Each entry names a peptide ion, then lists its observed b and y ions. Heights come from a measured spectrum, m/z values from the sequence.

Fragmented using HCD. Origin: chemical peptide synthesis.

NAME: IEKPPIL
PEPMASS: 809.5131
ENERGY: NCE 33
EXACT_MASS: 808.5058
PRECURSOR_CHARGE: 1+
[245.186,2] (y2)
[342.239,10] (y3)
[439.292,100] (y4)
[468.282,5] (b4)
[567.386,8] (y5)
[678.419,3] (b6)

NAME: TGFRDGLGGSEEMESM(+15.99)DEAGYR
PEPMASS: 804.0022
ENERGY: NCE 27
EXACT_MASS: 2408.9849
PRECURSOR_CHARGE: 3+
[175.119,5] (y1)
[395.204,7] (y3)
[466.241,10] (y4)
[472.693,3] (y8^2)
[474.730,2] (b10^2)
[539.252,5] (b11^2)
[577.273,3] (b5)
[595.283,8] (y5)
[602.734,2] (y10^2)
[603.773,10] (b12^2)
[634.294,2] (b6)
[669.293,2] (b13^2)
[710.310,14] (y6)
[733.814,2] (b14^2)
[747.378,7] (b7)
[804.400,100] (b8)
[857.346,6] (y7)
[861.421,6] (b9)
[944.378,21] (y8)
[948.453,6] (b10)
[1073.420,16] (y9)
[1077.496,8] (b11)
[1204.461,6] (y10)
[1206.539,13] (b12)
[1333.504,4] (y11)
[1337.579,4] (b13)
[1466.622,3] (b14)

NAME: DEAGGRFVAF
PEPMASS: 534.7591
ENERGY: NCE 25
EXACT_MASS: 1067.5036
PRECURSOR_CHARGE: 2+
[166.086,60] (y1)
[237.123,45] (y2)
[245.077,99] (b2)
[316.114,16] (b3)
[336.192,2] (y3)
[367.167,3] (b7^2)
[373.135,3] (b4)
[412.724,8] (y8^2)
[416.701,6] (b8^2)
[452.220,6] (b9^2)
[586.258,4] (b6)
[639.361,2] (y5)
[696.383,12] (y6)
[733.326,9] (b7)
[753.404,70] (y7)
[824.441,100] (y8)
[832.395,51] (b8)
[903.432,43] (b9)

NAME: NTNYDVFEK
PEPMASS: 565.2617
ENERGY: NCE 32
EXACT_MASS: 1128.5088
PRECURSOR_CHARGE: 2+
[147.113,45] (y1)
[216.098,86] (b2)
[276.155,43] (y2)
[330.141,5] (b3)
[400.695,2] (y6^2)
[423.224,100] (y3)
[493.204,5] (b4)
[508.240,2] (y8^2)
[522.292,67] (y4)
[637.319,71] (y5)
[800.383,85] (y6)
[914.425,94] (y7)
[1015.473,10] (y8)

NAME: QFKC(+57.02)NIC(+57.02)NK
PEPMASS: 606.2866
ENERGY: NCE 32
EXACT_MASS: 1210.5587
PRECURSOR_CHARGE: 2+
[147.113,53] (y1)
[261.156,61] (y2)
[276.134,12] (b2)
[421.186,74] (y3)
[468.723,48] (y7^2)
[533.234,19] (b8^2)
[534.270,18] (y4)
[542.257,26] (y8^2)
[648.313,29] (y5)
[808.344,100] (y6)
[936.439,68] (y7)
[951.418,6] (b7)
[1065.460,9] (b8)
[1083.507,14] (y8)

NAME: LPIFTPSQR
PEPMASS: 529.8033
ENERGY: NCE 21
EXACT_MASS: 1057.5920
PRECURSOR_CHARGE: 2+
[211.144,23] (b2)
[324.228,17] (b3)
[424.735,7] (y7^2)
[471.297,10] (b4)
[473.261,100] (y8^2)
[487.262,20] (y4)
[572.344,10] (b5)
[588.310,20] (y5)
[735.378,30] (y6)
[848.462,20] (y7)

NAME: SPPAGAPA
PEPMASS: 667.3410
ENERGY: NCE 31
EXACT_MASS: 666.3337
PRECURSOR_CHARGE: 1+
[185.092,9] (b2)
[187.108,22] (y2)
[258.145,5] (y3)
[353.182,19] (b4)
[410.203,14] (b5)
[481.241,100] (b6)
[483.256,38] (y6)